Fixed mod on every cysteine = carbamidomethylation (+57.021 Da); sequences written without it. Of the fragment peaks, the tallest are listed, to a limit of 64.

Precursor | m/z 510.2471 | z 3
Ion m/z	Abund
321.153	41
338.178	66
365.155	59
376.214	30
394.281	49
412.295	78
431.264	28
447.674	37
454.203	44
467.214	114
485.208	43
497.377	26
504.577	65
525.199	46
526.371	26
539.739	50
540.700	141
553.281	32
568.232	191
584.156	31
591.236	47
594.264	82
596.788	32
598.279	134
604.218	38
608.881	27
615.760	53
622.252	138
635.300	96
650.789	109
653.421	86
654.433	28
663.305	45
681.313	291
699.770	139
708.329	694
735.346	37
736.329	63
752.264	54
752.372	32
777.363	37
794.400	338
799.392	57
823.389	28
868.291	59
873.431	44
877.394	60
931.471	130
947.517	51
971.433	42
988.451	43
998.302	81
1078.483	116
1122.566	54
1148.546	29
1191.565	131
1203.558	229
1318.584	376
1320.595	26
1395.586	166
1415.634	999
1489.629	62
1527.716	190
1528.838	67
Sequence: LPDGSQHIIDDYR
Estimated confidence: 99%
Modified residues: none; Elemental formula: C66H101N19O23; Precursor mass error: -8.0 ppm; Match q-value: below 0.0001; Protein match: Dolichyl-diphosphooligosaccharide--protein glycosyltransferase subunit STT3 (PDIGIT_LOCUS5135, A0A9W4U9H7); Position in protein: 517-529; Observed mass: 1527.719 Da
Peak annotations:
y2-17 321.153
y2 338.178
p-17^3 504.577
y4 568.232
b6 598.279
int. PDGSQH 622.252
y11-18^2 650.789
y5-18 663.305
y5 681.313
y12^2 708.329
b7 735.346
y6-17 777.363
y6 794.400
y7 931.471
b11 1191.565
y10 1203.558
y11 1318.584
y12 1415.634

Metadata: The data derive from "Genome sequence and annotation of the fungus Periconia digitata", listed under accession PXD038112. Sample species: Periconia digitata. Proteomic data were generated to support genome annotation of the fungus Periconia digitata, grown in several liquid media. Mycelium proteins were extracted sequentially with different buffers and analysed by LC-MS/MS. Protein cleavage by trypsin. Measurements were performed with timsTOF Pro as the instrument.